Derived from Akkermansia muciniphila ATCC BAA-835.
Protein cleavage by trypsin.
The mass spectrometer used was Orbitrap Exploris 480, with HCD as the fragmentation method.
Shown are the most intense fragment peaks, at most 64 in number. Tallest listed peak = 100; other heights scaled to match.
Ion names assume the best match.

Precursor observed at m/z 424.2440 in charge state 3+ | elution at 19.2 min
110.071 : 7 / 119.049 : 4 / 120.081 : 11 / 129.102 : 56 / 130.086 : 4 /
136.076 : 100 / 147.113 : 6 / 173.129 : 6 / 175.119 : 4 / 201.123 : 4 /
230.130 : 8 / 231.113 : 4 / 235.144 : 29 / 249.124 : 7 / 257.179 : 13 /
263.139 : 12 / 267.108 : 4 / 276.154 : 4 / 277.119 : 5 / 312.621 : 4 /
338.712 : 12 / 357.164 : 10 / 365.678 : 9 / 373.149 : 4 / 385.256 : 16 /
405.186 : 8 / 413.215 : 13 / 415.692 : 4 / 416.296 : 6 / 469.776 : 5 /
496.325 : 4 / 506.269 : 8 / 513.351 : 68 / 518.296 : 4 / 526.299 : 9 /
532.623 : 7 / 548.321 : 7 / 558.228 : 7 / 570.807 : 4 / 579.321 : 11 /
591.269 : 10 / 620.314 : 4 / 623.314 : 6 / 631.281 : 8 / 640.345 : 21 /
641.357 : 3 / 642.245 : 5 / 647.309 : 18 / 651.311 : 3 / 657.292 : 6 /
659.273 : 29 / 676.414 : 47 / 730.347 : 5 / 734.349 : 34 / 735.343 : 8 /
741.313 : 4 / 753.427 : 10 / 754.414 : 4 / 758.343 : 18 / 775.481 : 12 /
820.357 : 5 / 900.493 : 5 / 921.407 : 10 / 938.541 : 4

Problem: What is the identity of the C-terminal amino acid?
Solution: Lysine, symbol K.

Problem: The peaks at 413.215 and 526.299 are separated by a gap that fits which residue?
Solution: A difference of 113.084 is observed; it matches leucine or isoleucine (L/I), residue mass 113.084.

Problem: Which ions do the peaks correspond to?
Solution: 110.071 is immonium H | 120.081 is immonium F | 129.102 is y1-H2O | 130.086 is y1-NH3 | 147.113 is y1 | 276.154 is y2 | 413.215 is y3 | 506.269 is y8-H2O++ | 518.296 is b4 | 526.299 is y4 | 570.807 is y9-NH3++ | 579.321 is y9++ | 623.314 is y5-NH3 | 640.345 is y5 | 753.427 is y6 | 900.493 is y7

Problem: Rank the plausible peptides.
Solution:
- LKEFINLHEK | 99%
Likely interfering peptide: TDRDNGVYVYPLRK/4 at m/z 424.73, with 416.296 is y3 | 513.351 is y4 | 659.273 is b6 | 676.414 is y5 | 758.343 is b7 | 775.481 is y6 | 921.407 is b8 | 938.541 is y7